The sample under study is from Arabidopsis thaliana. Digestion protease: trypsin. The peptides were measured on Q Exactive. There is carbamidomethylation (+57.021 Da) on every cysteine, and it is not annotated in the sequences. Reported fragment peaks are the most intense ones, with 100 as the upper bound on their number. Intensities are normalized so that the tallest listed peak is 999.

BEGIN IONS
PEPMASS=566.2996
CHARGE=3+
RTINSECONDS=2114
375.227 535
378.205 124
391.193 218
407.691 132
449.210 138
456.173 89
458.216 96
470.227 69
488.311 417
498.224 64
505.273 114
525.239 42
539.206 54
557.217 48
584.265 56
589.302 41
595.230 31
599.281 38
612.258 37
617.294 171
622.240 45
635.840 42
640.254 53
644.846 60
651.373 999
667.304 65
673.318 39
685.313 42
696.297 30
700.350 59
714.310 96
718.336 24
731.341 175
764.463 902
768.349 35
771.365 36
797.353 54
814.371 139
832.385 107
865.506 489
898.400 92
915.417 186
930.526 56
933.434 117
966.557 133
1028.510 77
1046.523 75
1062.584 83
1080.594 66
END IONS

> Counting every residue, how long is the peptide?
Peptide length = 14 residues.

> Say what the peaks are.
- y3 +LDK, 375.227
- y4 +I, 488.311
- y5 +Y, 651.373
- y6 +L, 764.463
- y7 +T, 865.506
- y8 +T, 966.557
- y9 +N, 1080.594
- b3 +FKD, 391.193
- b5 +PE, 617.294
- b6 +N, 731.341
- b7 +T, 832.385
- b8 +T, 933.434
- b9 +L, 1046.523
- y9-H2O, 1062.584
- y11-H2O 2+, 644.846
- b5-H2O, 599.281
- b6-NH3, 714.310
- b7-H2O, 814.371
- b7-H2O 2+, 407.691
- b8-H2O, 915.417
- b8-H2O 2+, 458.216
- b9-H2O, 1028.510
- a5, 589.302
- internal-TLY, 378.205
- internal-DPEN, 456.173
- internal-KDPE, 470.227

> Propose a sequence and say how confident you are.
FKDPENTTLYILDK (0.99)

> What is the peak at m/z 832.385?
Ion: b7. m/z: 832.385. Corresponds to the first 7 residues (FKDPENT), charge 1+.